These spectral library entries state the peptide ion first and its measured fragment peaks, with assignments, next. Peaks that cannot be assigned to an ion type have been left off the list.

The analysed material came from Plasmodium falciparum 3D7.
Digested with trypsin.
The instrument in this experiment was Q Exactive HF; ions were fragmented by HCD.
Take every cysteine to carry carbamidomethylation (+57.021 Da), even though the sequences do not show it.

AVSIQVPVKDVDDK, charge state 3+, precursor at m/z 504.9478
129.102	767	y1-H2O
130.086	316	y1-NH3
143.118	999	a2
147.113	406	y1
171.113	247	b2
244.128	93	y2-H2O
262.139	213	y2
325.223	75	PVK internal
329.181	325	SIQ internal
377.168	48	y3
440.251	133	PVKD internal
476.237	111	y4
539.318	107	PVKDV internal
573.251	59	y5-H2O
591.260	149	y5
654.350	105	PVKDVD internal
719.357	143	y6
915.476	375	y8
Reliability: 0.99